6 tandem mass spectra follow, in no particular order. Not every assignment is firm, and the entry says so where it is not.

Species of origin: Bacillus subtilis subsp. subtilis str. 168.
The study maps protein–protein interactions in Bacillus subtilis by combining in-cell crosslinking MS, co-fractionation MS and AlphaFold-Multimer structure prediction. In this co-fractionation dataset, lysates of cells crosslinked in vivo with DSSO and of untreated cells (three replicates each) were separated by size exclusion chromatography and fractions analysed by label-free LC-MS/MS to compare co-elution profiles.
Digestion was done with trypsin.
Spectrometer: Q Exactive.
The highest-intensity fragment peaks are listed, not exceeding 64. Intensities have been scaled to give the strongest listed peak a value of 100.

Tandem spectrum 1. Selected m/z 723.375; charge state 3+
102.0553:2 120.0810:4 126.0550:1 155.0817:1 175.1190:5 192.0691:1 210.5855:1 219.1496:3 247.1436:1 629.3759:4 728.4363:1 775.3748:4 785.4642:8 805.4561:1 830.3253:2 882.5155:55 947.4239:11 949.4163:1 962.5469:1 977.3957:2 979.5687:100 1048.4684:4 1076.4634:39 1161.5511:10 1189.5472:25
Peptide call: VFNRE(+14.02)DGDELPPGVNQLVR (prob. 40%) or VFNR(+14.02)EDGDELPPGVNQLVR (prob. 30%) or VFNRED(+14.02)GDELPPGVNQLVR (prob. 20%)
Same sequence; the site is what is uncertain.
Labelled peaks (first sequence):
102.0553 2 immonium E
120.0810 4 immonium F
126.0550 1 none
155.0817 1 internal PG
175.1190 5 y1
192.0691 1 none
210.5855 1 none
219.1496 3 a2
247.1436 1 b2
629.3759 4 y5
728.4363 1 y6
775.3748 4 b6
785.4642 8 y7
805.4561 1 none
830.3253 2 none
882.5155 55 y8
947.4239 11 b8
949.4163 1 none
962.5469 1 y9-NH3
977.3957 2 none
979.5687 100 y9
1048.4684 4 a9
1076.4634 39 b9
1161.5511 10 a10
1189.5472 25 b10

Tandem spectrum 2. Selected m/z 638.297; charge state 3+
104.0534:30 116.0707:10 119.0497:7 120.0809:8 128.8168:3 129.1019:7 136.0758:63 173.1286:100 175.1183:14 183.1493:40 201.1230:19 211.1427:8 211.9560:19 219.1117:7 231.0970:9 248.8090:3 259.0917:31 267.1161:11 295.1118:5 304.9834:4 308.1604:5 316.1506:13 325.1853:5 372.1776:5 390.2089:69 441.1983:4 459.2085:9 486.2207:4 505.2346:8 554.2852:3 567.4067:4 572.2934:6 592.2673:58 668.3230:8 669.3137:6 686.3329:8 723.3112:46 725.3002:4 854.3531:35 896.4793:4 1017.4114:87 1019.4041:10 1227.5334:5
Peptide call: SLDE(+14.02)LNPIYMMSDSGAR (prob. 90%)
Labelled peaks:
104.0534 30 immonium M
116.0707 10 none
119.0497 7 none
120.0809 8 none
128.8168 3 none
129.1019 7 none
136.0758 63 immonium Y
173.1286 100 a2
175.1183 14 y1
183.1493 40 internal PI-CO
201.1230 19 b2
211.1427 8 internal PI
211.9560 19 none
219.1117 7 none
231.0970 9 internal DE(+14.02)-CO
248.8090 3 none
259.0917 31 internal DE(+14.02)
267.1161 11 internal YM-CO
295.1118 5 internal YM
304.9834 4 none
308.1604 5 none
316.1506 13 b3
325.1853 5 internal LNP
372.1776 5 internal LDE(+14.02)
390.2089 69 y4
441.1983 4 b4-H2O
459.2085 9 b4
486.2207 4 internal DE(+14.02)LN
505.2346 8 y5
554.2852 3 b5-H2O
567.4067 4 none
572.2934 6 b5
592.2673 58 y6
668.3230 8 b6-H2O
669.3137 6 b6-NH3
686.3329 8 b6
723.3112 46 y7
725.3002 4 none
854.3531 35 y8
896.4793 4 b8
1017.4114 87 y9
1019.4041 10 none
1227.5334 5 y11

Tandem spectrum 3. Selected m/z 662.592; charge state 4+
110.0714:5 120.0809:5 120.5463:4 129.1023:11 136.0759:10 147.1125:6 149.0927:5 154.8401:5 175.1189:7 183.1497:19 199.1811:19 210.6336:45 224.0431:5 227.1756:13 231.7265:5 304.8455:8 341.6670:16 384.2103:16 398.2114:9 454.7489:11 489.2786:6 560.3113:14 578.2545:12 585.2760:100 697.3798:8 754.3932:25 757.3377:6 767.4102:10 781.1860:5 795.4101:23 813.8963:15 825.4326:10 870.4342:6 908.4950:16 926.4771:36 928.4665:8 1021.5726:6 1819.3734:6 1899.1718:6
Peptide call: no reliable match

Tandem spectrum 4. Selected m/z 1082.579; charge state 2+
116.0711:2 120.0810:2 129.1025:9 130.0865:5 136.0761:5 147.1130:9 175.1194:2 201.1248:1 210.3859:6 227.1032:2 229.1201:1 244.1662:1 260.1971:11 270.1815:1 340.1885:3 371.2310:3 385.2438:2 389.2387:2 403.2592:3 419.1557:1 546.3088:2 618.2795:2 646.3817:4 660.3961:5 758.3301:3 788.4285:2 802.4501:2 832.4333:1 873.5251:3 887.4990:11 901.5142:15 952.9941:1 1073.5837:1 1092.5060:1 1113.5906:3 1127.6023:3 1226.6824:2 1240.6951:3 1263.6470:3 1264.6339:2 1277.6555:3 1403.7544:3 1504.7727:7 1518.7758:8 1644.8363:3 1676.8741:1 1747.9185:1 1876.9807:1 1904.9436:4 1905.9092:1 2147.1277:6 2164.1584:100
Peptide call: RLFEIE(+14.02)VPEIYDGTVELK (prob. 70%) or RLFEIEVPE(+14.02)IYDGTVELK (prob. 5%) or RLFE(+14.02)IEVPEIYDGTVELK (prob. 5%)
Same sequence; the site is what is uncertain.
Labelled peaks (first sequence):
116.0711 2 none
120.0810 2 immonium F
129.1025 9 y1-H2O
130.0865 5 y1-NH3
136.0761 5 immonium Y
147.1130 9 y1
175.1194 2 none
201.1248 1 none
210.3859 6 none
227.1032 2 none
229.1201 1 none
244.1662 1 none
260.1971 11 y2
270.1815 1 none
340.1885 3 internal E(+14.02)VP
371.2310 3 y3-H2O
385.2438 2 none
389.2387 2 y3
403.2592 3 none
419.1557 1 none
546.3088 2 b4
618.2795 2 internal PEIYD
646.3817 4 y6
660.3961 5 none
758.3301 3 none
788.4285 2 none
802.4501 2 b6
832.4333 1 none
873.5251 3 a7
887.4990 11 none
901.5142 15 b7
952.9941 1 b16^2+
1073.5837 1 precursor-H2O^2+
1092.5060 1 none
1113.5906 3 none
1127.6023 3 b9
1226.6824 2 none
1240.6951 3 b10
1263.6470 3 y11
1264.6339 2 none
1277.6555 3 none
1403.7544 3 b11
1504.7727 7 none
1518.7758 8 b12
1644.8363 3 none
1676.8741 1 b14
1747.9185 1 y15
1876.9807 1 y16-H2O
1904.9436 4 b16
1905.9092 1 none
2147.1277 6 none
2164.1584 100 precursor

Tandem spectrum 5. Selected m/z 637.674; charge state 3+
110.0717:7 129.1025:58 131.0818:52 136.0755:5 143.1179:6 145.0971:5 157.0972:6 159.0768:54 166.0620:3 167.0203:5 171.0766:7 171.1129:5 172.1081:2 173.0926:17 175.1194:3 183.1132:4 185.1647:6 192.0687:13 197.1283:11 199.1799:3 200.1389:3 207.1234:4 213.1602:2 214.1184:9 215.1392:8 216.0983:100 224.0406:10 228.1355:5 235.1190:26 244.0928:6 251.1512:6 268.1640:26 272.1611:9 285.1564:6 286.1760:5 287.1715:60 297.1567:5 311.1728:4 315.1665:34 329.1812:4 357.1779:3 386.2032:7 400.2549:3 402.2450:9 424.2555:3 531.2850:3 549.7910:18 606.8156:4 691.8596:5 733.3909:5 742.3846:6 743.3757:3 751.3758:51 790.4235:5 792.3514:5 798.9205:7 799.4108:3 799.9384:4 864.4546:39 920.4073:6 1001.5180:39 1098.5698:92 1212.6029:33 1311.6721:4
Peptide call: SAGVITAVNPHLGYEAAAR(+14.02) (prob. 50%) or SAGVITAVNPHLGYE(+14.02)AAAR (prob. 35%)
Same sequence; the site is what is uncertain.
Labelled peaks (first sequence):
110.0717 7 immonium H
129.1025 58 internal GV-CO
131.0818 52 a2
136.0755 5 immonium Y
143.1179 6 internal AV-CO
145.0971 5 internal TA-CO
157.0972 6 internal GV
159.0768 54 b2
166.0620 3 none
167.0203 5 none
171.0766 7 none
171.1129 5 internal AV
172.1081 2 y1-NH3
173.0926 17 internal TA
175.1194 3 none
183.1132 4 none
185.1647 6 internal VI-CO
192.0687 13 none
197.1283 11 internal IT-H2O
199.1799 3 none
200.1389 3 none
207.1234 4 internal PH-CO
213.1602 2 internal VI
214.1184 9 internal VN
215.1392 8 internal IT
216.0983 100 b3
224.0406 10 none
228.1355 5 internal AGV
235.1190 26 internal PH
244.0928 6 none
251.1512 6 internal HL
268.1640 26 internal ITA-H2O
272.1611 9 internal TAV
285.1564 6 internal AVN
286.1760 5 internal ITA
287.1715 60 a4
297.1567 5 b4-H2O
311.1728 4 internal VNP
315.1665 34 b4
329.1812 4 none
357.1779 3 none
386.2032 7 internal TAVN
400.2549 3 none
402.2450 9 y4
424.2555 3 none
531.2850 3 y5
549.7910 18 y10^2+
606.8156 4 y11^2+
691.8596 5 y13^2+
733.3909 5 y14-H2O^2+
742.3846 6 y14^2+
743.3757 3 none
751.3758 51 y7
790.4235 5 y15-NH3^2+
792.3514 5 none
798.9205 7 y15^2+
799.4108 3 none
799.9384 4 none
864.4546 39 y8
920.4073 6 none
1001.5180 39 y9
1098.5698 92 y10
1212.6029 33 y11
1311.6721 4 y12

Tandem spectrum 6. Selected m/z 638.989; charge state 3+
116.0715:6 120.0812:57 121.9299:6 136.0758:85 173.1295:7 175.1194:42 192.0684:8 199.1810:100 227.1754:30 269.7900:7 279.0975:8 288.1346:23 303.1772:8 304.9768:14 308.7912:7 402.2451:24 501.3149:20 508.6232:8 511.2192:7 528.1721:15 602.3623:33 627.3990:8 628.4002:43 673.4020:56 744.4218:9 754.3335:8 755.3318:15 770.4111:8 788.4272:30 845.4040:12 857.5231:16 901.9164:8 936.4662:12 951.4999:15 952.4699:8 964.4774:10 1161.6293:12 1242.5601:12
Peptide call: ILENFDPIYDATVVQR with a sodium ion in place of a proton (+21.982 Da); the site is not settled (prob. 90%)
Labelled peaks:
116.0715 6 none
120.0812 57 immonium F
121.9299 6 none
136.0758 85 immonium Y
173.1295 7 none
175.1194 42 y1
192.0684 8 none
199.1810 100 a2
227.1754 30 b2
269.7900 7 none
279.0975 8 internal YD
288.1346 23 none
303.1772 8 y2
304.9768 14 none
308.7912 7 none
402.2451 24 y3
501.3149 20 y4
508.6232 8 none
511.2192 7 none
528.1721 15 internal E(+21.98)NFD
602.3623 33 y5
627.3990 8 none
628.4002 43 none
673.4020 56 y6
744.4218 9 none
754.3335 8 b6
755.3318 15 none
770.4111 8 y7-H2O
788.4272 30 y7
845.4040 12 none
857.5231 16 none
901.9164 8 none
936.4662 12 none
951.4999 15 y8
952.4699 8 none
964.4774 10 b8
1161.6293 12 y10
1242.5601 12 b10